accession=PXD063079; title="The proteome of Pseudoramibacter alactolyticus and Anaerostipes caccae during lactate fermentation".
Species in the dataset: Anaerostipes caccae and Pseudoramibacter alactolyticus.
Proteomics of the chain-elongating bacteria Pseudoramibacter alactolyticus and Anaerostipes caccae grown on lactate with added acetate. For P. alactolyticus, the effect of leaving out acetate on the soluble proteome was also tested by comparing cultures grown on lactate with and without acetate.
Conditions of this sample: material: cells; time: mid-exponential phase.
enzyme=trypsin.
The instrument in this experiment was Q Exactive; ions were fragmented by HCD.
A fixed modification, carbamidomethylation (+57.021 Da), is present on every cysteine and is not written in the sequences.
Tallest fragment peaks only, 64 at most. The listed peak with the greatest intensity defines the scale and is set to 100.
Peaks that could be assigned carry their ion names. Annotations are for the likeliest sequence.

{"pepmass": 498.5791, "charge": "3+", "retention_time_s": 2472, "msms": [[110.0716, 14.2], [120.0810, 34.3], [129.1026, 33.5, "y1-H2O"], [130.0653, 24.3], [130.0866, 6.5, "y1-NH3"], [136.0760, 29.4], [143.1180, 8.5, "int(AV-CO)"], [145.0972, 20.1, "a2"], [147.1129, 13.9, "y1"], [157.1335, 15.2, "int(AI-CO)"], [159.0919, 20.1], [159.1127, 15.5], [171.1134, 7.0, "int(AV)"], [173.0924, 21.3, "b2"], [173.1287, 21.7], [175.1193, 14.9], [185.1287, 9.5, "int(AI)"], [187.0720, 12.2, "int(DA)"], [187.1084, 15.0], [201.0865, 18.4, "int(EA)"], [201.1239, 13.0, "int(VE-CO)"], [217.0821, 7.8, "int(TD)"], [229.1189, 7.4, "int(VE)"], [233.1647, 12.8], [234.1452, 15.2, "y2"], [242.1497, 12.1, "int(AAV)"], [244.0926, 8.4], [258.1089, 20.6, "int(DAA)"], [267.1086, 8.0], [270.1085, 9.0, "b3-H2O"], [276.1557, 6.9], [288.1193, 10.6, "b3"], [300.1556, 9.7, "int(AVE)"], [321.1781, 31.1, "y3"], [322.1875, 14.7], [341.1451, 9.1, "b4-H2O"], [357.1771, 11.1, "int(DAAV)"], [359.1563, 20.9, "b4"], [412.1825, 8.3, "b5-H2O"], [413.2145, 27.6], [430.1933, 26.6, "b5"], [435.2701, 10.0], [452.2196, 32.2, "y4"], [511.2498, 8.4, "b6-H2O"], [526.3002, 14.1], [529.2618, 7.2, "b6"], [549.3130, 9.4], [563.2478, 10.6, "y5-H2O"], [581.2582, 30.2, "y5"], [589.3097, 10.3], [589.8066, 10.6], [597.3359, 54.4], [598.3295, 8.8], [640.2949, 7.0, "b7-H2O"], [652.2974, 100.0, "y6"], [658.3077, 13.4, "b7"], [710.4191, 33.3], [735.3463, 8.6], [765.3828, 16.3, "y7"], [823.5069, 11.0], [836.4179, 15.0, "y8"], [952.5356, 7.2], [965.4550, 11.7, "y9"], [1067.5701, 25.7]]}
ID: ATDAAVEAIAEMSSK (prob. 99%)
Formula: C61H104N16O25S | Calculated mass: 1492.7079 Da | Mass error: +5.0 ppm | Explained intensity: 57% | Bonds covered: 13 of 14 | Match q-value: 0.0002 | From protein: Chaperonin GroEL (groL, B0MGN8) | Position in protein: 122-136 | Observed mass: 1492.715 Da
Likely co-fragmented peptide: VSLQDELIALHEK [z=3] - b2 187.1084, y2 276.1557, y3 413.2145, y4 526.3002, y5 597.3359, y6 710.4191, y7 823.5069, y9 1067.5701